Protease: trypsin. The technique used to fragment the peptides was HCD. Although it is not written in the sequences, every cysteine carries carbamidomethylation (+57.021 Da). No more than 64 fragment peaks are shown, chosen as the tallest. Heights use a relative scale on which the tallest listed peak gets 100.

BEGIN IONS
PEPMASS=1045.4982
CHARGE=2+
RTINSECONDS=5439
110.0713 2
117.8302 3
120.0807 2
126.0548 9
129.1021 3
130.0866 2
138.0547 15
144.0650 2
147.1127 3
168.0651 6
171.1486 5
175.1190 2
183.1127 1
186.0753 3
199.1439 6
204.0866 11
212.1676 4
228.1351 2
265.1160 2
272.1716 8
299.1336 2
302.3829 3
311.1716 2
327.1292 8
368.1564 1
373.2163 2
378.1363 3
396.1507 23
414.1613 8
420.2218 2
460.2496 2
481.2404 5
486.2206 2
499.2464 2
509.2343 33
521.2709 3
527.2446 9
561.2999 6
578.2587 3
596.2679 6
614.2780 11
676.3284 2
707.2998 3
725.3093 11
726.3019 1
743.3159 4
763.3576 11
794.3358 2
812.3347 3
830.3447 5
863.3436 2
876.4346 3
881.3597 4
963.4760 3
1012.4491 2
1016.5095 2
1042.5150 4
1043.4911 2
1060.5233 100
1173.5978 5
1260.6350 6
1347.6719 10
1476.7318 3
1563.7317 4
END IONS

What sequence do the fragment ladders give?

With m/z 1045.4982 and charge 2+, the precursor has a neutral mass of 2088.982 Da.

y fragments, read from the C-terminus, starting with one water and one proton (19.018):
y1 175.1190: +156.1012 = R
y2 272.1716: +97.0526 = P
y3 373.2163: +101.0447 = T
y4 460.2496: +87.0333 = S
y5 561.2999: +101.0503 = T
y6 676.3284: +115.0285 = D
y7 763.3576: +87.0292 = S
y8 876.4346: +113.0770 = L/I
y9 963.4760: +87.0414 = S
y10 1060.5233: +97.0473 = P
y11 1173.5978: +113.0745 = L/I
y12 1260.6350: +87.0372 = S
y13 1347.6719: +87.0369 = S
y14 1476.7318: +129.0599 = E
Step from the final y ion to the whole peptide (MH+): 613.26 = an open gap

b-ion series, N-terminus onward, starting at 1.007 (a proton):
b(n) 327.1292: +326.1219 = possibly Y + Y
b(n) 414.1613: +87.0321 = S
b(n) 527.2446: +113.0833 = L/I
b(n) 614.2780: +87.0334 = S
b(n) 743.3159: +129.0379 = E
b(n) 830.3447: +87.0288 = S

The steps fix {326.1219}SLSESSLPSLSDTSTPR, where a mass stands for residues that they leave open. Read L as L or I.

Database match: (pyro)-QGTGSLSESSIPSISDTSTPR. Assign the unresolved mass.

- (pyro)-QGTG: calculated 326.123, observed 326.1219
The whole peptide comes to 2088.981 Da, against 2088.982 measured.

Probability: 99%
Assigned peaks: y_1 = 175.1190, y_2 = 272.1716, a_4 = 299.1336, b_4 = 327.1292, y_3 = 373.2163, b_5-H2O = 396.1507, b_5 = 414.1613, y_4 = 460.2496, a_6 = 499.2464, b_6-H2O = 509.2343, b_6 = 527.2446, y_5 = 561.2999, b_7-H2O = 596.2679, b_7 = 614.2780, y_6 = 676.3284, b_8-H2O = 725.3093, b_8-NH3 = 726.3019, b_8 = 743.3159, y_7 = 763.3576, b_9-H2O = 812.3347, b_9 = 830.3447, y_8 = 876.4346, y_9 = 963.4760, b_11-H2O = 1012.4491, y_10-H2O = 1042.5150, y_10-NH3 = 1043.4911, y_10 = 1060.5233, y_11 = 1173.5978, y_12 = 1260.6350, y_13 = 1347.6719, y_14 = 1476.7318, y_15 = 1563.7317